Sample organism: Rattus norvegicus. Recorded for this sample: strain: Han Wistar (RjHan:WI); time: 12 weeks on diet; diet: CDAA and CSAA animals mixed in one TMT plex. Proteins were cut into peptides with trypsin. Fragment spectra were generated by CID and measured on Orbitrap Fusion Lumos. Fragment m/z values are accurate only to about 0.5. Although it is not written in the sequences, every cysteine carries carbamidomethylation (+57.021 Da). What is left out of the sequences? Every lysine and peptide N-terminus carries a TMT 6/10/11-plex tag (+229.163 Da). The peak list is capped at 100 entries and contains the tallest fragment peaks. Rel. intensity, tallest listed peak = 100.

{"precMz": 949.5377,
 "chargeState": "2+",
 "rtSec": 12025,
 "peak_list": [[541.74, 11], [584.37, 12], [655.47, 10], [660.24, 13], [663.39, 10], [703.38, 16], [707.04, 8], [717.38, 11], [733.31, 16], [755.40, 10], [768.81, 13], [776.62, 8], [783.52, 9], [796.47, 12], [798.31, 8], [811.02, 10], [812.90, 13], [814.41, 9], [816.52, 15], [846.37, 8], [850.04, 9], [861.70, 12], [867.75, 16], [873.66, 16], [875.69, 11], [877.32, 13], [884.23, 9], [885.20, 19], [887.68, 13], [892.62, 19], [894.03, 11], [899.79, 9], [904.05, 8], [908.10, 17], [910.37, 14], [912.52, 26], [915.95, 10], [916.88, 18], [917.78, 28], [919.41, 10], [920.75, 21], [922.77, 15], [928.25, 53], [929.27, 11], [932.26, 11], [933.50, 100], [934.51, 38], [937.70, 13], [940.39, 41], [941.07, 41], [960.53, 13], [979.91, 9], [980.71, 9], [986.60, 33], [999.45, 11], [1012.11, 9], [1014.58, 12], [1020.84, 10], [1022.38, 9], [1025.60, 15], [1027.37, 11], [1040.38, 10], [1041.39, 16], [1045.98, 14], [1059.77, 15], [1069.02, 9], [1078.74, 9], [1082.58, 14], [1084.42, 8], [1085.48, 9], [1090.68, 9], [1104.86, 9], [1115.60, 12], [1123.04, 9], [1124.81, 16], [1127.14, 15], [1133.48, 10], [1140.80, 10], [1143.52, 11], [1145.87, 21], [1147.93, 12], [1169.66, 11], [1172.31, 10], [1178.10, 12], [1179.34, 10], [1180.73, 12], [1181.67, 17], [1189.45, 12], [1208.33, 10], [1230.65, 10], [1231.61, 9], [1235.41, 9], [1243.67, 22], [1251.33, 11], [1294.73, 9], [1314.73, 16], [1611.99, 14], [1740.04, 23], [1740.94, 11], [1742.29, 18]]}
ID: GPSLAQELGVGCVLIR (confident, 99%)
Mods: only the fixed ones
Chemical formula: C80[13C]4H145N22[15N]O24S
Precursor error: -2.6 ppm
Share of listed intensity explained: 19%
Backbone bonds with an ion: 8 of 15
Fragment assignments: b_4 (584.37); b_5 (655.47); y_6 (717.38); b_6 (783.52); y_7 (816.52); y_8 (873.66); b_7 (912.52); precursor-H2O++ (940.39); y_9 (986.60); b_8 (1025.60); b_9 (1082.58); y_10 (1115.60); b_10 (1181.67); y_11 (1243.67); y_12 (1314.73); y_15 (1611.99)